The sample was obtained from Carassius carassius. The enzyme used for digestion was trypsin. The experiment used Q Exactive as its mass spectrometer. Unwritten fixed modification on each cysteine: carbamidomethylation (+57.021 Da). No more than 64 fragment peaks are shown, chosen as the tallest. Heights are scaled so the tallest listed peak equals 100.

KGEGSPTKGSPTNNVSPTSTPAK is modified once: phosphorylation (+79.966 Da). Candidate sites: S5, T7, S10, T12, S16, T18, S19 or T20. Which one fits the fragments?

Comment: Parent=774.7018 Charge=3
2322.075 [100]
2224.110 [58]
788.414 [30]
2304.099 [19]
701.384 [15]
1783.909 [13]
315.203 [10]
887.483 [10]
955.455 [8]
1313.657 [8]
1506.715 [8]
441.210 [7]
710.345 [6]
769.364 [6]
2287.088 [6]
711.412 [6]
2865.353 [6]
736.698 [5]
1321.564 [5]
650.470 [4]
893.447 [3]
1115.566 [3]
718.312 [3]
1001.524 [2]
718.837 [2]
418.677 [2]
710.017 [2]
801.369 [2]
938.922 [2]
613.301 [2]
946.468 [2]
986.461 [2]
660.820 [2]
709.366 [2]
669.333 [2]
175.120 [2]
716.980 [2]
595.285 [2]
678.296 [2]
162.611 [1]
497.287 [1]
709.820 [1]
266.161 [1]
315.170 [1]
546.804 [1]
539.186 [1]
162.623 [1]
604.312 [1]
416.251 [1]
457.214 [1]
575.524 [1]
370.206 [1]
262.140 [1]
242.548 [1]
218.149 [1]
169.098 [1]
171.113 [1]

Compatible with b5+ at 539.186 and y18+ at 1783.909: S5. Not compatible: T7. S5, not S10, is consistent with b5+ at 539.186 and y18+ at 1783.909. Fits S5, not T12: b5+ at 539.186, y13+ at 1313.657 and y18+ at 1783.909. Position of the modification: S5. Written out: KGEGS(ph)PTKGSPTNNVSPTSTPAK.

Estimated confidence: probable, 95%
Ions assigned:
- 169.098: b2-NH3+
- 218.149: y2+
- 315.170: b3+
- 315.203: y3+
- 370.206: int(KGSP)
- 416.251: y4+
- 441.210: b5-H3PO4+
- 539.186: b5+
- 669.333: b14-H3PO4++
- 701.384: y7+
- 718.312: b14++
- 788.414: y8+
- 887.483: y9+
- 955.455: b20-H3PO4++
- 1001.524: y10+
- 1115.566: y11+
- 1313.657: y13+
- 1321.564: b13+
- 1783.909: y18+